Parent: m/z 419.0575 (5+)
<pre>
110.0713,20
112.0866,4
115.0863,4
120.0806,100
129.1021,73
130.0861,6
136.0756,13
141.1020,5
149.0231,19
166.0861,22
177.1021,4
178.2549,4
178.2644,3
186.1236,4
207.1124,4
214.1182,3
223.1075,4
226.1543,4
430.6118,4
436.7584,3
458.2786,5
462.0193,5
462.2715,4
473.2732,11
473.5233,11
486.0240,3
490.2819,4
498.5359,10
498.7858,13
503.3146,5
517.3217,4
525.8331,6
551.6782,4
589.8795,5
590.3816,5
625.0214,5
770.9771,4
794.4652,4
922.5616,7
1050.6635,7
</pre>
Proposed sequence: KKKKRFSFKKSFKLSGF (90%)
Share of listed intensity explained: 55% | Protein: Myristoylated alanine-rich C-kinase substrate (MARCKS, P29966) | Protein positions: 153-169 | Stretches of unproven order: K3-F8, K10-F12, K13-S15
Peak annotations: 112.09 is immonium R-NH3, 120.08 is immonium F, 129.10 is b2++, 166.09 is y1, 223.11 is y2, 517.32 is b8-NH3++, 525.83 is b8++, 589.88 is b9++, 590.38 is b9++ 13C, 770.98 is b12++, 1050.66 is b8

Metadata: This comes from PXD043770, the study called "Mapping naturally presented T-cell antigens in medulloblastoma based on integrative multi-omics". The sample was sourced from Homo sapiens. Conditions of this sample: material: brain tumor tissue; clinical group: medulloblastoma; extract: HLA class II immunoprecipitation (Tü39 and L243). No enzymatic digestion preceded the measurement of these peptides. Instrument: Orbitrap Fusion Lumos (fragmentation by HCD).